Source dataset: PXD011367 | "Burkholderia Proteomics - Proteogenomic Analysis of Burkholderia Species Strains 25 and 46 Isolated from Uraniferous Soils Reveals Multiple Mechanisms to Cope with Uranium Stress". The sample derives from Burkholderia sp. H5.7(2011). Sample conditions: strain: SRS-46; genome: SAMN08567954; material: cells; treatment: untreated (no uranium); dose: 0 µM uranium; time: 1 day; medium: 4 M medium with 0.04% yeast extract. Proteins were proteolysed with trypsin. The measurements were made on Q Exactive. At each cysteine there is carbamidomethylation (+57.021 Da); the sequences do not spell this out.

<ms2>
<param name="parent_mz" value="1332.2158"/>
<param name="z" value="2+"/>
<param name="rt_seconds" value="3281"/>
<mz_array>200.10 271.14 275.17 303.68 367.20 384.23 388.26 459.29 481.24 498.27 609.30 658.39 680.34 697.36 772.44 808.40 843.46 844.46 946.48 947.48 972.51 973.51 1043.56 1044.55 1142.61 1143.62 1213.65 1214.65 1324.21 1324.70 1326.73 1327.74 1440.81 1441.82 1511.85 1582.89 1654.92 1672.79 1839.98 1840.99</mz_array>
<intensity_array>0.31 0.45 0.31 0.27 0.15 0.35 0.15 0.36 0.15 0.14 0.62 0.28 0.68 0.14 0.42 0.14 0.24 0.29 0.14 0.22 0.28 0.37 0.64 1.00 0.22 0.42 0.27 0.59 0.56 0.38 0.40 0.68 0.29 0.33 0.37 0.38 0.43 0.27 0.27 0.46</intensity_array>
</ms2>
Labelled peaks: 275.17 [y2 +QK]; 388.26 [y3 +I]; 459.29 [y4 +A]; 658.39 [y6 +AQ]; 772.44 [y7 +N]; 843.46 [y8 +A]; 972.51 [y9 +E]; 1043.56 [y10 +A]; 1142.61 [y11 +V]; 1213.65 [y12 +A]; 1326.73 [y13 +L]; 200.10 [b2 +QA]; 271.14 [b3 +A]; 384.23 [b4 +I]; 498.27 [b5 +N]; 697.36 [b7 +QA]; 367.20 [b4-NH3]; 481.24 [b5-NH3]; 609.30 [b6-NH3]; 680.34 [b7-NH3]; 808.40 [b8-NH3]
Candidate: QAAINQAQGEAAAILAVAEANAQAIQK (firm)
PTMs: none
Calculated mass: 2662.4038 Da
Backbone bonds with an ion: 16 of 26
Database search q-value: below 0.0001
Residues whose order the peaks leave open: Q1-A2, Q6-A7, Q8-I14, A22-Q23, Q26-K27